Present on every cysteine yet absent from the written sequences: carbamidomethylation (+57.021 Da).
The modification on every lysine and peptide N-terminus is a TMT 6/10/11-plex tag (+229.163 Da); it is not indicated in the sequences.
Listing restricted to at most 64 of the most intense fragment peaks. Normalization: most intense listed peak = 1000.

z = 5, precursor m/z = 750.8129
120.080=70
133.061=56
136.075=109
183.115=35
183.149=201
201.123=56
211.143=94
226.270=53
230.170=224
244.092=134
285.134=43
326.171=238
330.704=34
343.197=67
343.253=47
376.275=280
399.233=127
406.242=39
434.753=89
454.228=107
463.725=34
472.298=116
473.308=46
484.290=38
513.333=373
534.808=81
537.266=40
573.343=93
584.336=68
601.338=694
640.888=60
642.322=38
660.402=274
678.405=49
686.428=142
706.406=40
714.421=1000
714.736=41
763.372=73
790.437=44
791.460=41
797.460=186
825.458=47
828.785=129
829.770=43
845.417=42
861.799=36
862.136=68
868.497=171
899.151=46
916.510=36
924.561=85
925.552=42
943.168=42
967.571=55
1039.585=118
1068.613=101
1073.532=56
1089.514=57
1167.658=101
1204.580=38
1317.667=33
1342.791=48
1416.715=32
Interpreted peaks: 376.275 y1, 513.333 y2, 660.402 y3, 330.704 y3^2, 797.460 y4, 399.233 y4^2, 868.497 y5, 434.753 y5^2, 967.571 y6, 484.290 y6^2, 1068.613 y7, 534.808 y7^2, 640.888 y9^2, 706.406 y10^2, 790.437 y16^3, 828.785 y17^3, 861.799 y18^3, 343.253 b1, 472.298 b2, 601.338 b3, 714.421 b4, 924.561 b6, 1039.585 b7, 573.343 a3, 686.428 a4, 183.149 int IP-CO, 201.123 int VT, 211.143 int IP, 244.092 int DQ, 285.134 int HF, 326.171 int PLD, 454.228 int PLDQ, 120.080 F immonium, 230.170 intact tag, 862.136 y18^3 13C
Ranked matches:
1. IEEIPLDQVDIDKENEMLVTVAHFHK 0.99
Formula: C160[13C]12H276N37[15N]3O50S
Monoisotopic mass: 3749.0318 Da
Precursor error: -1.0 ppm
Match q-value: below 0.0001
Organism: Homo sapiens
Stretches of unproven order: P5-L6, I11-E16, L18-V19

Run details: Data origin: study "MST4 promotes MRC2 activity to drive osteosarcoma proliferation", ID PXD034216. The sample material stems from Homo sapiens. Recorded for this sample: strain: SaOS-2; material: osteosarcoma cells; tmt mix: MST4 overexpression and empty vector control, three replicates each. Digestion of the proteins employed trypsin. MS instrument: Orbitrap Fusion | fragmentation: HCD.